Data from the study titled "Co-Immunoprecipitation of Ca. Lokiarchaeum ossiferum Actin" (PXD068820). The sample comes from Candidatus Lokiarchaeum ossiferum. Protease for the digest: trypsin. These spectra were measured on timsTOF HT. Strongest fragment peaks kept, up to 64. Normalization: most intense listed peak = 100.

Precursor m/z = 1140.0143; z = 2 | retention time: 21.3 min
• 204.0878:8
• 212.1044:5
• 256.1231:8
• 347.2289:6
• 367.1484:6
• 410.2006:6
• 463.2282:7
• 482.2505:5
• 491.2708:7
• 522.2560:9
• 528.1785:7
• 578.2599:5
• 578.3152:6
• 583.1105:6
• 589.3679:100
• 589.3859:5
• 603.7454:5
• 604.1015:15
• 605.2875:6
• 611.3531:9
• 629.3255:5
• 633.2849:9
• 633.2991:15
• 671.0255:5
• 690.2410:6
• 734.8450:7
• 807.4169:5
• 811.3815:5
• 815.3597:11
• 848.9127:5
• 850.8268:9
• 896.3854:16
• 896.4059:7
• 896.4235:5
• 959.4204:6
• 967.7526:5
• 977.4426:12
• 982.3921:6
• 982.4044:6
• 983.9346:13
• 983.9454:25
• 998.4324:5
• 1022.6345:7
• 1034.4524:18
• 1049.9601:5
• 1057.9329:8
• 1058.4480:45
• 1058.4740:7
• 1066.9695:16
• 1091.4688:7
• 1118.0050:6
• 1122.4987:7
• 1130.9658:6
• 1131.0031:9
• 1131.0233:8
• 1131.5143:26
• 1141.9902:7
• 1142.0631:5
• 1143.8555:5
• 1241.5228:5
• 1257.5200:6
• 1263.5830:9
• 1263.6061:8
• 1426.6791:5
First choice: PNTPASGANGDGSMSQTQSGSTVK (fairly confident)
Calculated monoisotopic mass: 2278.0132 Da | Matched intensity: 20% | Bond coverage: 9 of 23 | Organism: Achromobacter lyticus | Residues whose order the peaks leave open: A5-D11, G12-M14, S15-Q16, T17-Q18, S19-S21, T22-K24
Labelled peaks: y3 (347.23), y6 (578.32), y8 (807.42), y21²⁺ (983.95), y22²⁺ (1034.45), y23²⁺ (1091.47), b2 (212.10), b4 (410.20), b11 (982.40), b14 (1257.52), b5-H2O (463.23), p-H2O²⁺ (1131.00), p-NH3²⁺ (1131.51)